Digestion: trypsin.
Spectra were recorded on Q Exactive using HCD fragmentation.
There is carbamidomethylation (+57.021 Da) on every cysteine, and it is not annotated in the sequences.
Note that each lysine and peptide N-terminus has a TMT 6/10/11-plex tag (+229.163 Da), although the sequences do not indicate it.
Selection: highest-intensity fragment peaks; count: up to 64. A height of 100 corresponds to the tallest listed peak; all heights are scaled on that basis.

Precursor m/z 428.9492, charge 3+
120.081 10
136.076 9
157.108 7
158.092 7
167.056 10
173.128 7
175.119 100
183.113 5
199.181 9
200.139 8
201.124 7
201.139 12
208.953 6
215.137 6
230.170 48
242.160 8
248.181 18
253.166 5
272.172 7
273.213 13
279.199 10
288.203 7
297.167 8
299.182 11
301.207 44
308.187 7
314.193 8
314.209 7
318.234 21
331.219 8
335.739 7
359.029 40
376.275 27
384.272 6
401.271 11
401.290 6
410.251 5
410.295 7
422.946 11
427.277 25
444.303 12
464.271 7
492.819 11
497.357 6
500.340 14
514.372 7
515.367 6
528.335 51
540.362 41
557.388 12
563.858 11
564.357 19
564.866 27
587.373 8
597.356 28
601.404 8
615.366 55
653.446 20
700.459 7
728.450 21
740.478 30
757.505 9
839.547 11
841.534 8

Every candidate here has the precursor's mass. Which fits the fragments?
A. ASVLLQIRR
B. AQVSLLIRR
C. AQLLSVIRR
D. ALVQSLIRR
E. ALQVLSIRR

AQVSLLIRR, labeled B. Matches (b and y ions) = 6 for A, 13 for B, 6 for C, 9 for D and 6 for E.

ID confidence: 0.99
Fragment assignments: y1-H2O at 157.108, y1-NH3 at 158.092, int. SL-CO at 173.128, y1 at 175.119, int. SL-H2O at 183.113, int. SL at 201.124, whole tag at 230.170, a1 at 273.213, y4++ at 279.199, b1 at 301.207, y2-NH3 at 314.193, int. SLL at 314.209, y2 at 331.219, y5++ at 335.739, a2 at 401.271, prec-H2O+++ at 422.946, y3-NH3 at 427.277, y3 at 444.303, y8++ at 492.819, a3 at 500.340, b3 at 528.335, y4-NH3 at 540.362, y4 at 557.388, a4 at 587.373, b4-H2O at 597.356, b4 at 615.366, y5-NH3 at 653.446, a5 at 700.459, b5 at 728.450, y6-NH3 at 740.478, y6 at 757.505, y7-NH3 at 839.547, b6 at 841.534